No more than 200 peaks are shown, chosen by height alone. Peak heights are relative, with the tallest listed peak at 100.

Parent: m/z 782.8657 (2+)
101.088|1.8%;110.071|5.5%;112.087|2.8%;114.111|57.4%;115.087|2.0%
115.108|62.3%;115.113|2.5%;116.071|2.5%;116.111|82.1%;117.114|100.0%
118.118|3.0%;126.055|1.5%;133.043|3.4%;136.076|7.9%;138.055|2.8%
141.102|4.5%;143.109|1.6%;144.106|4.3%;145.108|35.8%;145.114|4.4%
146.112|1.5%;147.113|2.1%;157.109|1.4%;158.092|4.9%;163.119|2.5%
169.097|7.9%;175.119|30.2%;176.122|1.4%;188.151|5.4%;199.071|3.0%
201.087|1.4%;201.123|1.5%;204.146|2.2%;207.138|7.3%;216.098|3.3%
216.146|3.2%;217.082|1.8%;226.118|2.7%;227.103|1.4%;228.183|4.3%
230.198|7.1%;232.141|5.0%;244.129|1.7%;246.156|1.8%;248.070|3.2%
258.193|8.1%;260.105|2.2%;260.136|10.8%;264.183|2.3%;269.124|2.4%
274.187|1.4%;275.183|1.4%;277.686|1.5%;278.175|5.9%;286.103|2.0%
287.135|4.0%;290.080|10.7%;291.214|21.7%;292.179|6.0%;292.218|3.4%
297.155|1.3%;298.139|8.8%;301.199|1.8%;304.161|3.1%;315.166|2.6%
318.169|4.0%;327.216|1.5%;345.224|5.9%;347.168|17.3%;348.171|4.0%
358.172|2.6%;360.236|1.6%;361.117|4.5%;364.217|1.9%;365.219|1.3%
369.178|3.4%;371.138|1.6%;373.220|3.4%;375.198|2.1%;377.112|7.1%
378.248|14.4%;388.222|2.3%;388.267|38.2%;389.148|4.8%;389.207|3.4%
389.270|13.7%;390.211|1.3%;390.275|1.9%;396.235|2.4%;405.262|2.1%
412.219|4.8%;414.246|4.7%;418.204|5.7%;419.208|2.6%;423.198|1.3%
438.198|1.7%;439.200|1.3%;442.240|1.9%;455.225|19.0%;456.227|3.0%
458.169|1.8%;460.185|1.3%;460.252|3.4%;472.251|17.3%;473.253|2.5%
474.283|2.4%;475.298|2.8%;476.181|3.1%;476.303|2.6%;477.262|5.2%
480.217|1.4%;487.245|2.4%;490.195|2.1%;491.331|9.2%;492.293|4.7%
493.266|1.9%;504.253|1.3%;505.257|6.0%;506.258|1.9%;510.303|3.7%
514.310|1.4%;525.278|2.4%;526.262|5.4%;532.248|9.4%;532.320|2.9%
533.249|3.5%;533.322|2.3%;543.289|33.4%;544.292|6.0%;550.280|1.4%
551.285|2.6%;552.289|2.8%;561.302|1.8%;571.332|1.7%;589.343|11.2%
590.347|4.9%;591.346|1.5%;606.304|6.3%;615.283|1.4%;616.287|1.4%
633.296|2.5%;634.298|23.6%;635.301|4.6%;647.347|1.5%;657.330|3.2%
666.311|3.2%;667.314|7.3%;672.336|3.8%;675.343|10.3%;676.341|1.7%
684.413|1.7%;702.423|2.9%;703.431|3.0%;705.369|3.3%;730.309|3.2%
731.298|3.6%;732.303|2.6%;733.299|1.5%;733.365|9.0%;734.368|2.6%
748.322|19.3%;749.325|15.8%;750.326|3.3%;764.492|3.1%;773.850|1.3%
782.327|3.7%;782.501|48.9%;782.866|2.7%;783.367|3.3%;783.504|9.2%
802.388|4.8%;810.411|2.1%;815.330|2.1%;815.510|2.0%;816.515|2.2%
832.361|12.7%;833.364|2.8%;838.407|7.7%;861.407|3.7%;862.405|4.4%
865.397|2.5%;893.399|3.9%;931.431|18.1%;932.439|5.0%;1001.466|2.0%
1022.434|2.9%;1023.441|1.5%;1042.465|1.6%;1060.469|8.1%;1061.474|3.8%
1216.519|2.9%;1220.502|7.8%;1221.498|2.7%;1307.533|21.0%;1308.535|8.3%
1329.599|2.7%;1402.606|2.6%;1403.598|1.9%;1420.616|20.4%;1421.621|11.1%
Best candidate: (itraq4)-LSC(cam)EVC(cam)EAPAER
Certainty: 0.99
Close rivals: none close
Mods: an iTRAQ 4-plex tag on the N-terminus, carbamidomethylation on C3 and carbamidomethylation on C6; Chemical formula: C60[13C]3H105N18[15N]O23S2; Intensity explained: 54%; Backbone bonds with an ion: 11 of 11; Source protein: Zinc finger, MYND domain containing 12 (Zmynd12, A2BGJ5); Position in protein: 15-26; Taxon: Mus musculus; Neutral mass: 1563.717 Da; Order taken from the database: none
Peak identities: 112.087 (imm R-NH3) | 114.111 (reporter ion) | 115.108 (reporter ion) | 115.113 (reporter ion) | 116.111 (reporter ion) | 117.114 (reporter ion) | 118.118 (reporter ion 13C) | 133.043 (imm C(cam)) | 145.108 (intact tag) | 146.112 (intact tag 13C) | 157.109 (y1-H2O) | 158.092 (y1-NH3) | 175.119 (y1) | 176.122 (y1 13C) | 230.198 (a1) | 258.193 (b1) | 287.135 (y2-NH3) | 298.139 (internal-EAP) | 304.161 (y2) | 327.216 (b2-H2O) | 345.224 (b2) | 358.172 (y3-NH3) | 361.117 (internal-C(cam)EA) | 369.178 (internal-EAPA) | 371.138 (internal-C(cam)EV-H2O) | 375.198 (y3) | 377.112 (internal-SC(cam)E) | 389.148 (internal-C(cam)EV) | 455.225 (y4-NH3) | 456.227 (y4-NH3 13C) | 458.169 (internal-C(cam)EAP) | 460.185 (internal-VC(cam)EA) | 472.251 (y4) | 473.253 (y4 13C) | 476.181 (internal-SC(cam)EV) | 477.262 (a3) | 487.245 (b3-H2O) | 505.257 (b3) | 506.258 (b3 13C) | 525.278 (y5-H2O) | 526.262 (y5-NH3) | 543.289 (y5) | 544.292 (y5 13C) | 606.304 (a4) | 616.287 (b4-H2O) | 634.298 (b4) | 635.301 (b4 13C) | 672.336 (y6) | 705.369 (a5) | 733.365 (b5) | 734.368 (b5 13C) | 773.850 (prec-H2O++) | 782.866 (prec++) | 783.367 (prec++ 13C) | 815.330 (y7-NH3) | 832.361 (y7) | 833.364 (y7 13C) | 865.397 (a6) | 893.399 (b6) | 931.431 (y8) | 932.439 (y8 13C) | 1022.434 (b7) | 1023.441 (b7 13C) | 1042.465 (y9-H2O) | 1060.469 (y9) | 1061.474 (y9 13C) | 1220.502 (y10) | 1221.498 (y10 13C) | 1307.533 (y11) | 1308.535 (y11 13C)

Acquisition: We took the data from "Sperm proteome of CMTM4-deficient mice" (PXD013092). The sample was obtained from Mus musculus. Sample details: material: sperm; itraq mix: Cmtm4 knockout and wild type. Protein digestion was performed with trypsin. Measurements were performed with Q Exactive as the instrument.